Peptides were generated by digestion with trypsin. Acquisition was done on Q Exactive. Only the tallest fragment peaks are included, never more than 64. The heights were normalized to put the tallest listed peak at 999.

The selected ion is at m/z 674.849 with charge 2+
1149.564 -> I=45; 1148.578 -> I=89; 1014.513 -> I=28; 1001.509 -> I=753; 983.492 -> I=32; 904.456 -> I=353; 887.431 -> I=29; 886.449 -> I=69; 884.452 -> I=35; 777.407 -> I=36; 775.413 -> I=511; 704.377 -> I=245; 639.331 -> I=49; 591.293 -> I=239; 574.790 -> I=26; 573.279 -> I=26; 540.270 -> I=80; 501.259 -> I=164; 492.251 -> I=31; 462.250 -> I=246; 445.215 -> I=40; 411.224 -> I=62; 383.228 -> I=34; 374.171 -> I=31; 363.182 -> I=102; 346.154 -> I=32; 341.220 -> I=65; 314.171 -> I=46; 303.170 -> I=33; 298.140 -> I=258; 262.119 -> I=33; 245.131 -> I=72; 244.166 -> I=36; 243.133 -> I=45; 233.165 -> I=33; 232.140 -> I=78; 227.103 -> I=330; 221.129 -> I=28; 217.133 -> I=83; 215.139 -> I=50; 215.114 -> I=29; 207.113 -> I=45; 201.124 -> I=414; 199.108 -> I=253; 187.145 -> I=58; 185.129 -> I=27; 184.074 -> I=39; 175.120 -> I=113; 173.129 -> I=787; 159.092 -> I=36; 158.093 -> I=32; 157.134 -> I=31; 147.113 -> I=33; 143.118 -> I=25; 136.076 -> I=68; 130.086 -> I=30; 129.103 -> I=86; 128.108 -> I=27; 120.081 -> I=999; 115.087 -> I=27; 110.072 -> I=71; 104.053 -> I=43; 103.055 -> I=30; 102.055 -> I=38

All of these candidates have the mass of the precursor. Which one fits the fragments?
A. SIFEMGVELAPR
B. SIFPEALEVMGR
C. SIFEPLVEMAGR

B fits best. Matched b and y fragment ions: 6 for A, 13 for B and 8 for C.

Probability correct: 99%
Assigned peaks: y1 = 175.120; y2 = 232.140; y3 = 363.182; y4 = 462.250; y5 = 591.293; y6 = 704.377; y7 = 775.413; y8 = 904.456; y9 = 1001.509; y9++ = 501.259; y10 = 1148.578; y10++ = 574.790; b2 = 201.124; y1-NH3 = 158.093; y2-NH3 = 215.114; y3-NH3 = 346.154; y5-H2O = 573.279; y8-H2O = 886.449; y8-NH3 = 887.431; y9-H2O = 983.492; y9-H2O++ = 492.251; a2 = 173.129; internal AL-CO = 157.134; internal AL = 185.129; internal PE-CO = 199.108; internal LE-CO = 215.139; internal FP-CO = 217.133; internal PE = 227.103; internal LE = 243.133; internal FP = 245.131; internal PEA = 298.140; internal EAL = 314.171; internal FPE = 374.171; internal PEAL = 411.224; internal PEALE = 540.270; internal PEALEV = 639.331; imm(E) = 102.055; imm(M) = 104.053; imm(F) = 120.081